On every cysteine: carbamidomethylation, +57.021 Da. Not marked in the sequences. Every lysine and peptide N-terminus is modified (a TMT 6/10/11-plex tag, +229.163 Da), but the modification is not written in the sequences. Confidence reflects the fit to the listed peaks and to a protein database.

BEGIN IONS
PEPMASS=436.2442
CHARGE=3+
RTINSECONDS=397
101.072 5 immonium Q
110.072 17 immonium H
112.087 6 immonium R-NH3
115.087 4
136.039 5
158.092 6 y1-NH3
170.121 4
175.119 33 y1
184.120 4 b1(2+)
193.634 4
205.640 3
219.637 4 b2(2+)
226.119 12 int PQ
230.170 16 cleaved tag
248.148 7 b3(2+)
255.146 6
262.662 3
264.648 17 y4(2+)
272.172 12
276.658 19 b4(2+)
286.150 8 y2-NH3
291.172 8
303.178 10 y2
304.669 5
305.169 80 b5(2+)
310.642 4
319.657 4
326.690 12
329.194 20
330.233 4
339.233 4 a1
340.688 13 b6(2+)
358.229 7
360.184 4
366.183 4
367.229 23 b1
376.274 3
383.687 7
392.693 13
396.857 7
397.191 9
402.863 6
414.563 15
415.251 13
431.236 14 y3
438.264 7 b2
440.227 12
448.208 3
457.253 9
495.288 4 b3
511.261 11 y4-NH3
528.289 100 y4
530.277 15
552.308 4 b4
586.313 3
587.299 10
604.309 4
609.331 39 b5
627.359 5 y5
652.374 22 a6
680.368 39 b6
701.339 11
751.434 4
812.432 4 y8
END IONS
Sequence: HAGGGAVPQQR 0.99
Modifications: only the fixed ones; Elemental formula: C52[13C]4H92N19[15N]O16; Precursor mass error: +0.2 ppm; Matched intensity: 67%; Backbone bonds with an ion: 10 of 10; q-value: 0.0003; Measured neutral mass: 1305.711 Da

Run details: The sample was obtained from Gallus gallus. Recorded for this sample: strain: specific-pathogen-free chicken; material: bursa of Fabricius; fraction: 5. Digestion: trypsin. How were the spectra acquired? On Q Exactive Plus, using HCD.